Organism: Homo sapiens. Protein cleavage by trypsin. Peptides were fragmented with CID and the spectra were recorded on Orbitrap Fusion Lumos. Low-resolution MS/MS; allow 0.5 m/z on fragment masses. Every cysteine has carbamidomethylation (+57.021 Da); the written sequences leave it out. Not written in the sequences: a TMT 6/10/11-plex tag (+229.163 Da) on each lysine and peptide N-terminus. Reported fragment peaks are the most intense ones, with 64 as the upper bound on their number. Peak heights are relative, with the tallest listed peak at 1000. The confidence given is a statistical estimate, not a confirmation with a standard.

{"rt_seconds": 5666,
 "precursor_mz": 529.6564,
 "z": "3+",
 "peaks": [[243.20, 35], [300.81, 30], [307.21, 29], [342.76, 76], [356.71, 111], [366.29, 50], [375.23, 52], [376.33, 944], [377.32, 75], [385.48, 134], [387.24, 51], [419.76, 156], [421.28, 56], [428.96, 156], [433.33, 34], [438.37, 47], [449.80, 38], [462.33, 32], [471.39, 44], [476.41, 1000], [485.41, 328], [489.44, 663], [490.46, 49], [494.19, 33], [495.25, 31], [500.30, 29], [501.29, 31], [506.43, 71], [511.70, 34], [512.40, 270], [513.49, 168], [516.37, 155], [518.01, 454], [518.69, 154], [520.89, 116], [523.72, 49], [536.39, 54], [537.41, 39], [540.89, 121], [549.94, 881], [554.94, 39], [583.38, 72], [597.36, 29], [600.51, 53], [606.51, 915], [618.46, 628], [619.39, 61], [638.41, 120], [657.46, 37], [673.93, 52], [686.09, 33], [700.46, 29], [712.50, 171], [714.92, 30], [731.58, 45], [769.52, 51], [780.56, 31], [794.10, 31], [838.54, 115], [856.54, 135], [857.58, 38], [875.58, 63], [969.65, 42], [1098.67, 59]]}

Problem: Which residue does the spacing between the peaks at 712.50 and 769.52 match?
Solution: gap=57.02; residue=glycine (G); residue mass=57.02

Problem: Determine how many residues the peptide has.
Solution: 11 amino acid residues.

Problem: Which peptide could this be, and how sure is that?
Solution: GTQPVGSLELK (almost certain, 99%)

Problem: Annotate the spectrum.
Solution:
ion	m/z
b5++	356.71
y4++	366.29
y1	376.33
y1 iso1	377.32
b6++	385.48
b7-H2O++	419.76
b7++	428.96
y6++	438.37
y2-H2O	471.39
b8-H2O++	476.41
b8++	485.41
y2	489.44
y2 iso1	490.46
b3	516.37
y8++	536.39
b9-H2O++	540.89
b9++	549.94
b10++	606.51
y3	618.46
y3 iso1	619.39
b5	712.50
y4	731.58
b6	769.52
b7-H2O	838.54
b7	856.54
y6	875.58
b8	969.65
b9	1098.67

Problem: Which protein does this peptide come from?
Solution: Transcription termination factor 2 (TTF2, Q9UNY4), residues 499 to 509.

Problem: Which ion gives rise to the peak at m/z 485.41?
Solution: m/z 485.41 is labelled b8++, which refers to the first 8 residues (GTQPVGSL), charge 2+.

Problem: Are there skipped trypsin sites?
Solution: Missed sites: 0.